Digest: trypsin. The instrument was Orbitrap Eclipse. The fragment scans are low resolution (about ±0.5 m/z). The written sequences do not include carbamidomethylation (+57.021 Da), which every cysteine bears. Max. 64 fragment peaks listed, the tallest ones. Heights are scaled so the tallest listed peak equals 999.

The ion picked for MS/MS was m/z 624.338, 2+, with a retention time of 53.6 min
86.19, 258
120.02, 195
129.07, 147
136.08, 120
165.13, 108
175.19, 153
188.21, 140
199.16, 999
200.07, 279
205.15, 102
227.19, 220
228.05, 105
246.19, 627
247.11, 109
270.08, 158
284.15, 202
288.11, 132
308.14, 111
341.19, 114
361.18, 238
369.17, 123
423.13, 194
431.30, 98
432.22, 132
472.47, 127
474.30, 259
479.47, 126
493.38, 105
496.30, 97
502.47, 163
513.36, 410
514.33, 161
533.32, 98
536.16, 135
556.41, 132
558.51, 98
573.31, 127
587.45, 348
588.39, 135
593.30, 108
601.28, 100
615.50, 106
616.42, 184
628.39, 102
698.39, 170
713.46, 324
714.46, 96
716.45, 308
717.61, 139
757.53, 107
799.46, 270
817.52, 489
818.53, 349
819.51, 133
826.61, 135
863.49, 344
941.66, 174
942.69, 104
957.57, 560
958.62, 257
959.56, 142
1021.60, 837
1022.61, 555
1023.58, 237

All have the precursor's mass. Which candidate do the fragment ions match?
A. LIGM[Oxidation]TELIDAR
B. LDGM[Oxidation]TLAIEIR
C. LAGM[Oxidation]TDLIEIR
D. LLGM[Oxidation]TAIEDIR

(A)
Ion types: b and y; matched: 11 for A, 4 for B, 2 for C and 8 for D.

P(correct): 99%
Peak labels:
175.19 y1
199.16 a2
227.19 b2
246.19 y2
284.15 b3
361.18 y3
431.30 b4
474.30 y4
587.45 y5
588.39 y5 isotope
615.50 precursor-H2O^2
698.39 y6-H2O
716.45 y6
717.61 y6 isotope
799.46 y7-H2O
817.52 y7
1021.60 y9
1022.61 y9 isotope